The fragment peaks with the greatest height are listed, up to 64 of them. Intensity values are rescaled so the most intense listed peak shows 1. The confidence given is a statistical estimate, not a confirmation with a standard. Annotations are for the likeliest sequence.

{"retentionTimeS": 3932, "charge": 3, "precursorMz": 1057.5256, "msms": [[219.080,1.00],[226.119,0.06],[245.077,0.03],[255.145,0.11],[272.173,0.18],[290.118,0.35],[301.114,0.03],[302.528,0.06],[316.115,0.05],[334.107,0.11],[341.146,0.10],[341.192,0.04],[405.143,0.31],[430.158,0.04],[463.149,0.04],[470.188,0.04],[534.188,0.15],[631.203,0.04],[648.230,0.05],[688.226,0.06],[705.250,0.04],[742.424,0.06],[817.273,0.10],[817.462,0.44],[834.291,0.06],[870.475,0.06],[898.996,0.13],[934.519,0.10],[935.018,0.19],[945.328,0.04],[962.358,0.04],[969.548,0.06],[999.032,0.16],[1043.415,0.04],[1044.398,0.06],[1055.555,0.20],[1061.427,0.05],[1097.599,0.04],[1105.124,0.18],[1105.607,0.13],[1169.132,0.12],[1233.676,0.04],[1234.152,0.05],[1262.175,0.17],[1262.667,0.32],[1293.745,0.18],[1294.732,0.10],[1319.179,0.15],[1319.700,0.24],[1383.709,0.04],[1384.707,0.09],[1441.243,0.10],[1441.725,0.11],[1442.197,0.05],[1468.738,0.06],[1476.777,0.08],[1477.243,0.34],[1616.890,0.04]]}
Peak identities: 272.173 [y2] | 742.424 [y7] | 870.475 [y8] | 969.548 [y9] | 1097.599 [y10] | 1293.745 [y12] | 817.462 [y15(2+)] | 898.996 [y16(2+)] | 934.519 [y17(2+)] | 999.032 [y18(2+)] | 1055.555 [y19(2+)] | 1105.124 [y20(2+)] | 1169.132 [y21(2+)] | 1233.676 [y22(2+)] | 1262.175 [y23(2+)] | 1319.179 [y24(2+)] | 1383.709 [y25(2+)] | 1441.243 [y26(2+)] | 219.080 [b2] | 290.118 [b3] | 405.143 [b4] | 534.188 [b5] | 648.230 [b6] | 705.250 [b7] | 834.291 [b8] | 962.358 [b9] | 1061.427 [b10] | 255.145 [y2-NH3] | 1616.890 [y15-NH3] | 226.119 [b3-CH4SO] | 341.146 [b4-CH4SO] | 470.188 [b5-CH4SO] | 631.203 [b6-NH3] | 688.226 [b7-NH3] | 817.273 [b8-NH3] | 945.328 [b9-NH3] | 1043.415 [b10-H2O] | 1044.398 [b10-NH3] | 245.077 [int DE] | 301.114 [int ENG] | 316.115 [int ADE] | 334.107 [int M[Oxidation]AD] | 341.192 [int PSR] | 430.158 [int ADEN] | 463.149 [int M[Oxidation]ADE] | 935.018 [y17(2+)+i] | 1262.667 [y23(2+)+i]
Sequences that fit:
#1 AM[Oxidation]ADENGEQVLEAYPSRPVQVQGLNSVPR | firm
Formula: C134H216N40O47S; Share of listed intensity explained: 82%; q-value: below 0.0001; From protein: Translation initiation factor IF-2 (infB, A0AAJ5SH03); Residues: 636-664

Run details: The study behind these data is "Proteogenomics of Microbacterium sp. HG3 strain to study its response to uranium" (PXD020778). The origin of the sample is Microbacterium sp. Experimental condition: strain: HG3. Protein cleavage by trypsin. Instrument = Q Exactive HF.